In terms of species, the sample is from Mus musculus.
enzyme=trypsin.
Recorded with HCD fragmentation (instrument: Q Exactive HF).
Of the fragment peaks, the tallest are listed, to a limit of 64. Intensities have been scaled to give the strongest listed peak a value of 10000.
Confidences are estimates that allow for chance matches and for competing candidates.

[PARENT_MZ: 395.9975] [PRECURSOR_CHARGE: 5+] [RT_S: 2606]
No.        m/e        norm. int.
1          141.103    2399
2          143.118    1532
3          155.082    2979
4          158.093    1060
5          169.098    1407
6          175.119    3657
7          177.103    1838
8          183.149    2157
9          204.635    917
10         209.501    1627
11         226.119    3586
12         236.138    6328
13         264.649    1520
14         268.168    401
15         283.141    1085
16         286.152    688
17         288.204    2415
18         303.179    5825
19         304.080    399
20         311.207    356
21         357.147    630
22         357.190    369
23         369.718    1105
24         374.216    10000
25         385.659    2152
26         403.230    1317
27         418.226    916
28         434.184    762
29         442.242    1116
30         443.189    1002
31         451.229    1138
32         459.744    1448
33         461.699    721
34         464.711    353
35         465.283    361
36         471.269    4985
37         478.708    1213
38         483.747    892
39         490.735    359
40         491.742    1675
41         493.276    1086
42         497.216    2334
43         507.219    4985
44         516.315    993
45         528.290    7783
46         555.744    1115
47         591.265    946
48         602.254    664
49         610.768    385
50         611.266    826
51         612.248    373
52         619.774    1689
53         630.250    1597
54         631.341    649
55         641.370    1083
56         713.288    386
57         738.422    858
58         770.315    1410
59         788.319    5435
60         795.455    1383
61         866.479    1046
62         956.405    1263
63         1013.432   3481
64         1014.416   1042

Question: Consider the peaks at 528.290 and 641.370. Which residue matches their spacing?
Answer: They sit 113.080 apart, and that matches leucine or isoleucine (L/I) (residue mass 113.084).

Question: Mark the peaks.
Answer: 374.216 -> y4 | 528.290 -> y6 | 236.138 -> y5 2+ | 303.179 -> y3 | 788.319 -> b8 | 471.269 -> y5 | 507.219 -> b11 2+ | 175.119 -> y1 | 226.119 -> internal GPA | 1013.432 -> b11 | 155.082 -> internal GP | 141.103 -> internal PA-CO | 385.659 -> b8-H2O 2+ | 619.774 -> b14 2+ | 630.250 -> b6 | 264.649 -> y6 2+ | 770.315 -> b8-H2O | 169.098 -> internal PA | 795.455 -> y9 | 956.405 -> b10 | 478.708 -> b10 2+ | 451.229 -> internal PAGPAG | 555.744 -> b12 2+ | 369.718 -> y8 2+ | 493.276 -> internal PAGPIG | 283.141 -> internal GPAG | 641.370 -> y7 | 158.093 -> y1-NH3 | 866.479 -> y10 | 443.189 -> b9 2+ | 591.265 -> b13 2+ | 738.422 -> y8 | 611.266 -> b14-NH3 2+ | 434.184 -> b9-H2O 2+ | 286.152 -> y3-NH3 | 602.254 -> a6 | 357.147 -> b7-H2O 2+ | 268.168 -> internal GPI | 713.288 -> b7-H2O | 610.768 -> b14-H2O 2+ | 357.190 -> y4-NH3

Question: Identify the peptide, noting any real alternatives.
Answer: N[Deamidated]GDRGETGPAGPAGPIGPAGAR (0.95)

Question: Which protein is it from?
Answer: Collagen alpha-1(I) chain (Col1a1, P11087), residues 1052 to 1073.

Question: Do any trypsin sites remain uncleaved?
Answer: 1 left uncut: after R4.

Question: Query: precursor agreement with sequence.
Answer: The calculated value is m/z 395.9974, and the resulting error is +0.2 ppm.